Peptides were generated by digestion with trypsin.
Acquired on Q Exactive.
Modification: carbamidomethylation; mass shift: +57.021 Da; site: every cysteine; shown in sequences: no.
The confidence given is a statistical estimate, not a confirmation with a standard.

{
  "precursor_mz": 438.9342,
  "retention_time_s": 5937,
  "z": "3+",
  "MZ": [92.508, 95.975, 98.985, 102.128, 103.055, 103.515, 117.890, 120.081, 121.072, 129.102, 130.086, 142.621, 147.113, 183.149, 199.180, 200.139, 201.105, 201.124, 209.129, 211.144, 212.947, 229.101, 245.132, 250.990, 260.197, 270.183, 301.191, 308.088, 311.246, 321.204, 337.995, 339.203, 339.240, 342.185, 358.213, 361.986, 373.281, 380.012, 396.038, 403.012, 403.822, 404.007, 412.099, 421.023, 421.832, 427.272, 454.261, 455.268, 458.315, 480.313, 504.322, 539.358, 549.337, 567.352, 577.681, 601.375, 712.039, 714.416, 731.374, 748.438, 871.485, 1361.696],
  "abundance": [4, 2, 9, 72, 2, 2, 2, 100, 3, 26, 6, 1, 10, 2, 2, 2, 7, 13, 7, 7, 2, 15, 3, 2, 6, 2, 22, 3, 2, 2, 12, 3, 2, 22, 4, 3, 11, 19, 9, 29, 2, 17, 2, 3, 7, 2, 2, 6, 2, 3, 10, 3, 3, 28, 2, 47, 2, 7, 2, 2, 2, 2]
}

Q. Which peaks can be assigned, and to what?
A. imm F 120.081; y1-H2O 129.102; y1-NH3 130.086; y1 147.113; internal-PL-CO 183.149; internal-PM-CO 201.105; a2 201.124; internal-PL 211.144; internal-PM 229.101; internal-ML 245.132; y2 260.197; y5 2+ 301.191; b3-H2O 339.203; internal-LKP 339.240; internal-PML 342.185; internal-PLF 358.213; y3 373.281; internal-PLFP 455.268; y4 504.322; a5 539.358; b5-H2O 549.337; b5 567.352; y5 601.375; b6 714.416; y6 748.438

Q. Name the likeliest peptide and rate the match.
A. N[+0.9840]LKPLFPMLLK [0.98]

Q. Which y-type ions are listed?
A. y1, y2, y3, y4, y5 and y6.

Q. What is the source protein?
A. Putative vitellogenin-2 (A0A4D5RGL4, Ixodes scapularis), residues 1258 to 1268; it is shared, with other genes numbering 2.